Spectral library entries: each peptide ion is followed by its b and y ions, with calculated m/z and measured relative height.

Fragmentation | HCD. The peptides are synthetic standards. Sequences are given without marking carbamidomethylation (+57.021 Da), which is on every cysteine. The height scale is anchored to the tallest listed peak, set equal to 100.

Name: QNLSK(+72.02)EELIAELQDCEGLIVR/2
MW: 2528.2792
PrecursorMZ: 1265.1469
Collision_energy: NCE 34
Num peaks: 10
175.119 100 y1
243.109 66 b2
274.187 28 y2
356.193 40 b3
387.271 33 y3
443.225 19 b4
557.377 69 y5
686.420 14 y6
901.426 10 b7
1014.510 10 b8

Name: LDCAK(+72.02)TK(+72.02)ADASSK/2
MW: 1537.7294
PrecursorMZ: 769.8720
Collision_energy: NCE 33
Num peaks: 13
147.113 24 y1
229.118 20 b2
234.145 14 y2
321.177 19 y3
392.214 22 y4
507.241 28 y5
540.283 15 y9++
578.278 36 y6
761.350 17 b6
778.394 51 y7
879.442 100 y8
1079.558 61 y9
1150.595 36 y10

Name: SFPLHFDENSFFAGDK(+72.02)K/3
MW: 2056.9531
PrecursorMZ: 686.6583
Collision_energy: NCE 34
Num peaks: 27
147.113 16 y1
235.108 19 b2
332.160 3 b3
347.229 100 y2
369.195 2 y6++
445.245 3 b4
462.256 11 y3
519.277 64 y4
544.246 2 b9++
582.303 10 b5
590.314 93 y5
729.372 6 b6
737.383 100 y6
798.859 5 b14++
807.365 12 y13++
844.399 6 b7
884.451 19 y7
912.434 9 y15++
971.483 11 y8
973.441 12 b8
1085.526 3 y9
1087.484 16 b9
1174.516 21 b10
1214.569 2 y10
1321.585 5 b11
1329.596 8 y11
1476.664 8 y12

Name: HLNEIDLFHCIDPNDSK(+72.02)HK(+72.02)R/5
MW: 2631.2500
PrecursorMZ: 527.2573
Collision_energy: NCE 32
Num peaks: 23
175.119 44 y1
247.622 2 b4++
251.150 24 b2
304.164 11 b5++
361.677 1 b6++
365.193 24 b3
375.235 12 y2
400.225 20 y5++
494.236 100 b4
512.294 13 y3
563.286 46 y8++
607.320 3 b5
620.799 5 y9++
677.341 17 y10++
712.410 7 y4
722.347 8 b6
799.442 3 y5
832.404 1 y19+++
835.431 2 b7
914.469 6 y6
1028.512 2 y7
1125.565 1 y8
1240.592 2 y9

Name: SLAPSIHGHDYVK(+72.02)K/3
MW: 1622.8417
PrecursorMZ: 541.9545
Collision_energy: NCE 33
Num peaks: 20
147.113 30 y1
201.123 100 b2
272.160 13 b3
347.229 44 y2
446.297 5 y3
459.738 5 y7++
528.267 34 y8++
584.809 8 y9++
609.361 14 y4
628.325 27 y10++
639.317 5 b12++
676.852 79 y11++
712.370 56 y12++
724.388 8 y5
861.446 10 y6
918.468 34 y7
1055.527 25 y8
1168.611 6 y9
1255.643 6 y10
1277.627 5 b12

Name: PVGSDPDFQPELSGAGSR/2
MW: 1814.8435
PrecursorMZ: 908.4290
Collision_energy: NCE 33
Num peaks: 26
175.119 11 y1
197.128 29 b2
254.150 23 b3
262.151 1 y2
319.172 5 y3
341.182 8 b4
390.210 4 y4
437.225 1 y9++
447.231 7 y5
456.209 56 b5
534.263 14 y6
647.347 13 y7
668.289 8 b7
680.828 4 y13++
776.390 4 y8
815.357 5 b8
873.442 100 y9
943.416 6 b9
1001.501 19 y10
1148.569 32 y11
1263.596 7 y12
1360.649 99 y13
1475.676 7 y14
1562.708 3 y15
1619.730 17 y16
1718.798 2 y17

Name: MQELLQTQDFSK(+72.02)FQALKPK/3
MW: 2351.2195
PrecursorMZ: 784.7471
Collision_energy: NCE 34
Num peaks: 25
147.113 35 y1
244.166 100 y2
260.106 71 b2
372.261 35 y3
389.149 62 b3
485.345 10 y4
502.233 19 b4
556.382 25 y5
615.317 6 b5
633.366 5 y10++
684.440 18 y6
690.880 4 y11++
805.433 16 y13++
831.509 37 y7
869.462 13 y14++
926.004 19 y15++
982.546 8 y16++
1031.625 14 y8
1047.068 9 y17++
1103.564 21 b18++
1118.657 32 y9
1265.725 19 y10
1380.752 28 y11
1508.811 11 y12
1609.858 22 y13